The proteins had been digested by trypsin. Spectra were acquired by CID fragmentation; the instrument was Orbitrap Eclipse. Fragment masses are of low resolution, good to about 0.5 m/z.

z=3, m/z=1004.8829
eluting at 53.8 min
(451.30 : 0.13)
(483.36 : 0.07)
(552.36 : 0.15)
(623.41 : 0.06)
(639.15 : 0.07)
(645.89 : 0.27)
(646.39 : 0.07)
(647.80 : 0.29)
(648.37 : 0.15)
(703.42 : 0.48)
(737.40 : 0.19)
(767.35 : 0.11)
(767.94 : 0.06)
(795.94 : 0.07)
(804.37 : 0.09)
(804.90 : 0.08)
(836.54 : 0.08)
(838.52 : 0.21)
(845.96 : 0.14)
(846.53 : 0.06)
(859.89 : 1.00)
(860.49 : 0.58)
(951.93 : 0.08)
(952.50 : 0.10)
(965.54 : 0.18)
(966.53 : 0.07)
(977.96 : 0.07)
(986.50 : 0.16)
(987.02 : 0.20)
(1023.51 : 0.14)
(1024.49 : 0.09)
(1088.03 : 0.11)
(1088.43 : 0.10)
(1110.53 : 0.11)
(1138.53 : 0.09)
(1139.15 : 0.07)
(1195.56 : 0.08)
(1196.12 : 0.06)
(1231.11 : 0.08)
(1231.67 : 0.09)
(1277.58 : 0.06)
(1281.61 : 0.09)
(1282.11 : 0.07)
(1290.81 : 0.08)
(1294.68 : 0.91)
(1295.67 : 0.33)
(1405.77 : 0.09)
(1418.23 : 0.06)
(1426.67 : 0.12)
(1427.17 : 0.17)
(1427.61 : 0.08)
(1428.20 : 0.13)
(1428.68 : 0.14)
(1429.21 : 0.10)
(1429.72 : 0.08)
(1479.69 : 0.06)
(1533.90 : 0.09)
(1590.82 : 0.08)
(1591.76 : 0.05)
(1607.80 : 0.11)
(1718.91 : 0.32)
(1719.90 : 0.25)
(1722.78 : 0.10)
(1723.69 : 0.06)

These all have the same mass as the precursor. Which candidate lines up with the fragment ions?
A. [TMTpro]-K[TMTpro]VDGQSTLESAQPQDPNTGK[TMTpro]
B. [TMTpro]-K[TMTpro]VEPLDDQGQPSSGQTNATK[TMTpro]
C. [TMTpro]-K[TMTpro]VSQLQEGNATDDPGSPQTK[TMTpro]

Answer: B
b and y ions matched: 6 for A, 32 for B and 11 for C.

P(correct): 99%
Assignments: 451.30 y1 | 483.36 b3++ | 552.36 y2 | 623.41 y3 | 645.89 b6++ | 647.80 y10++ | 703.42 b7++ | 737.40 y4 | 767.35 b8++ | 804.37 y13++ | 836.54 b2 | 838.52 y5 | 859.89 b10++ | 952.50 b12++ | 965.54 b3 | 986.50 b13-H2O++ | 1023.51 y7 | 1088.03 b15++ | 1110.53 y8 | 1138.53 y19++ or b16++ | 1195.56 b17++ | 1231.11 b18++ | 1277.58 y10-NH3 | 1281.61 b19++ | 1290.81 b6 | 1294.68 y10 | 1295.67 y10 13C | 1405.77 b7 | 1479.69 y12 | 1533.90 b8 | 1590.82 b9 | 1591.76 b9 13C | 1607.80 y13 | 1718.91 b10 | 1719.90 b10 13C | 1722.78 y14 | 1723.69 y14 13C